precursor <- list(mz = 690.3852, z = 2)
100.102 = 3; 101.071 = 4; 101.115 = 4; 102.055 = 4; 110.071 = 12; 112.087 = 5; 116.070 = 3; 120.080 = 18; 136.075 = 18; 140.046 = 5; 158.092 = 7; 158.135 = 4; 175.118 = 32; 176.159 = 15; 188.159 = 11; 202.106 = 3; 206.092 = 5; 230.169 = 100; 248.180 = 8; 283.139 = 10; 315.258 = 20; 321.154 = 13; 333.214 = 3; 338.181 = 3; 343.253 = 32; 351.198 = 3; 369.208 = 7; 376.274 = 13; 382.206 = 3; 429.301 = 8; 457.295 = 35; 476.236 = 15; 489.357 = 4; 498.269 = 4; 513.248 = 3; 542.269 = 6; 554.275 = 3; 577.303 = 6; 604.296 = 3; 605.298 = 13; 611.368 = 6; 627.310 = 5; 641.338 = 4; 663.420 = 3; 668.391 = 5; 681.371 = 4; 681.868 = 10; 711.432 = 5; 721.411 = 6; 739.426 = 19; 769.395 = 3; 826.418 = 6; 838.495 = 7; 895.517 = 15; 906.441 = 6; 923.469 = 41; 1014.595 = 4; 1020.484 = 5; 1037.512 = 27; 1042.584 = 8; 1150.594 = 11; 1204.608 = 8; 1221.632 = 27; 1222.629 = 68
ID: (tmt)-LNPGQVGFYR
Confidence in the match: 0.99
PTMs: a TMT 6/10/11-plex tag on the N-terminus | Molecular formula: C61[13C]4H99N16[15N]O16 | Precursor mass error: -0.1 ppm | Backbone bonds with an ion: 9 of 9 | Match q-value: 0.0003 | Protein: Aminopeptidase (NEMVEDRAFT_v1g240852, A7RUV9) | Position in protein: 532-541 | Organism: Nematostella vectensis | Observed mass: 1378.756 Da
Assignments:
100.102 = 3 "?"; 101.071 = 4 "immonium Q"; 101.115 = 4 "?"; 102.055 = 4 "?"; 110.071 = 12 "?"; 112.087 = 5 "immonium R-NH3"; 116.070 = 3 "?"; 120.080 = 18 "immonium F"; 136.075 = 18 "immonium Y"; 140.046 = 5 "?"; 158.092 = 7 "y1-NH3"; 158.135 = 4 "?"; 175.118 = 32 "y1"; 176.159 = 15 "?"; 188.159 = 11 "?"; 202.106 = 3 "?"; 206.092 = 5 "?"; 230.169 = 100 "tag ion"; 248.180 = 8 "?"; 283.139 = 10 "PGQ internal"; 315.258 = 20 "a1"; 321.154 = 13 "y2-NH3"; 333.214 = 3 "?"; 338.181 = 3 "y2"; 343.253 = 32 "b1"; 351.198 = 3 "?"; 369.208 = 7 "?"; 376.274 = 13 "?"; 382.206 = 3 "PGQV internal"; 429.301 = 8 "a2"; 457.295 = 35 "b2"; 476.236 = 15 "?"; 489.357 = 4 "?"; 498.269 = 4 "?"; 513.248 = 3 "?"; 542.269 = 6 "y4"; 554.275 = 3 "?"; 577.303 = 6 "?"; 604.296 = 3 "?"; 605.298 = 13 "?"; 611.368 = 6 "b4"; 627.310 = 5 "?"; 641.338 = 4 "y5"; 663.420 = 3 "?"; 668.391 = 5 "?"; 681.371 = 4 "p-H2O^2"; 681.868 = 10 "p-NH3^2"; 711.432 = 5 "a5"; 721.411 = 6 "b5-H2O"; 739.426 = 19 "b5"; 769.395 = 3 "y6"; 826.418 = 6 "y7"; 838.495 = 7 "b6"; 895.517 = 15 "b7"; 906.441 = 6 "y8-NH3"; 923.469 = 41 "y8"; 1014.595 = 4 "a8"; 1020.484 = 5 "y9-NH3"; 1037.512 = 27 "y9"; 1042.584 = 8 "b8"; 1150.594 = 11 "?"; 1204.608 = 8 "?"; 1221.632 = 27 "?"; 1222.629 = 68 "?"

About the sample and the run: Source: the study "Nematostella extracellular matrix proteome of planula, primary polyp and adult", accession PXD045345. Species sampled: Nematostella vectensis. Recorded for this sample: material: decellularized mesoglea (extracellular matrix). Peptides were produced with trypsin as the protease. MS/MS acquired on Q Exactive.